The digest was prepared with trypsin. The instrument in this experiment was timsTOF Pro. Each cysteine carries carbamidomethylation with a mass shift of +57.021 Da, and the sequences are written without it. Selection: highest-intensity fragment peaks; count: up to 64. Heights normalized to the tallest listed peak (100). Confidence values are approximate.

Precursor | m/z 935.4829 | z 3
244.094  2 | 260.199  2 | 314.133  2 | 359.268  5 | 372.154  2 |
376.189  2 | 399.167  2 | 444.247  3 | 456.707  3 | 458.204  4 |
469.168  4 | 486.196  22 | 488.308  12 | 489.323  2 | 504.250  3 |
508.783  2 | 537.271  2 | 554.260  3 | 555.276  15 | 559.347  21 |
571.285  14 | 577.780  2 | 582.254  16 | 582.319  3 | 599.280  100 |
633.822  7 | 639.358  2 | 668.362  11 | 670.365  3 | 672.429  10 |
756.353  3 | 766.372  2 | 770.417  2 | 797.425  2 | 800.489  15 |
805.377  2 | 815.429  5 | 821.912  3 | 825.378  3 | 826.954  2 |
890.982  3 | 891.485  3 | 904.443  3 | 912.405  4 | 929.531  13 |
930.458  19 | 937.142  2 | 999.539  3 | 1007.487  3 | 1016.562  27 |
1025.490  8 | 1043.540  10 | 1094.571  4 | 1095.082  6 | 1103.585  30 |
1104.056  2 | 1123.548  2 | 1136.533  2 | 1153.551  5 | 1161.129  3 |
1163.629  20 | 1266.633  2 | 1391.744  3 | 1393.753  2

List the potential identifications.
DQQNIPESIQLFDIFSEQIAEVIK
How sure: 0.99

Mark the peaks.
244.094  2 b2 | 260.199  2 y2 | 314.133  2 internal PES | 359.268  5 y3 | 372.154  2 b3 |
376.189  2 internal LFD | 399.167  2 none | 444.247  3 none | 456.707  3 none | 458.204  4 none |
469.168  4 b4-NH3 | 486.196  22 b4 | 488.308  12 y4 | 489.323  2 none | 504.250  3 internal QLFD |
508.783  2 y9++ | 537.271  2 none | 554.260  3 none | 555.276  15 internal PESIQ | 559.347  21 y5 |
571.285  14 a5 | 577.780  2 none | 582.254  16 b5-NH3 | 582.319  3 y10++ | 599.280  100 b5 |
633.822  7 none | 639.358  2 none | 668.362  11 internal PESIQL | 670.365  3 none | 672.429  10 y6 |
756.353  3 none | 766.372  2 none | 770.417  2 none | 797.425  2 none | 800.489  15 y7 |
805.377  2 none | 815.429  5 none | 821.912  3 none | 825.378  3 b7 | 826.954  2 none |
890.982  3 none | 891.485  3 none | 904.443  3 none | 912.405  4 b8 | 929.531  13 y8 |
930.458  19 none | 937.142  2 none | 999.539  3 y9-NH3 | 1007.487  3 b9-H2O | 1016.562  27 y9 |
1025.490  8 b9 | 1043.540  10 none | 1094.571  4 y19-H2O++ | 1095.082  6 y19-NH3++ | 1103.585  30 y19++ |
1104.056  2 none | 1123.548  2 none | 1136.533  2 b10-NH3 | 1153.551  5 b10 | 1161.129  3 none |
1163.629  20 y10 | 1266.633  2 b11 | 1391.744  3 y12 | 1393.753  2 none

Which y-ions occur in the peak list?
y2, y3, y4, y5, y6, y7, y8, y9, y10, y12 and y19.